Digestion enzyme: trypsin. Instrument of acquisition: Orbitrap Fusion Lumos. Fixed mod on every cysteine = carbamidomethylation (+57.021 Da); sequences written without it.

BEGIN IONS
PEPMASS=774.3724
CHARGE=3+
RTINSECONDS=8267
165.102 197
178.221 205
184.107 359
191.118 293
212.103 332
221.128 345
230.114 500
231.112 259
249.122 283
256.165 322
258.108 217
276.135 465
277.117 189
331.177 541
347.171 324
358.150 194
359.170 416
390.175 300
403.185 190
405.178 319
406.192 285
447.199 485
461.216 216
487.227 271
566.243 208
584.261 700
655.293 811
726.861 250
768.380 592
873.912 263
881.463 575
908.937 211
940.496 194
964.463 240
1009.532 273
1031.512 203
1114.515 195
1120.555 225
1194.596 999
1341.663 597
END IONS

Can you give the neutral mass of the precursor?
It is 2320.095 Da, since (m/z − 1.00728) × 3 gives that value.

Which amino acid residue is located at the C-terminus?
Alanine (A)

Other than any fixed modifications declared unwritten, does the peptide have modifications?
No, none.

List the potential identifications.
AGTFQAFEQFGQQLLAHGHYA, probability 99%

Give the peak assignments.
212.103	b_3-H2O+
221.128	int TF-CO
230.114	b_3+
231.112	int TF-H2O
249.122	int TF
258.108	int EQ
276.135	int FQ
277.117	int FE
347.171	int FQA
358.150	int GHY
359.170	b_4-H2O+
390.175	y_3+
403.185	int AHGH
405.178	int FEQ
447.199	y_4+
461.216	int QFGQ
487.227	b_5-H2O+
584.261	y_5+
655.293	y_6+
726.861	y_13-NH3++
768.380	y_7+
881.463	y_8+
908.937	y_16++
964.463	y_17-NH3++
1009.532	y_9+
1120.555	y_10-NH3+
1194.596	y_11+
1341.663	y_12+

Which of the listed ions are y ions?
y3, y4, y5, y6, y7, y8, y9, y11, y12 and y16.

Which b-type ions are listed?
b3.

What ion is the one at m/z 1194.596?
Assignment for m/z 1194.596: y_11+, i.e. the last 11 residues (GQQLLAHGHYA), charge 1+.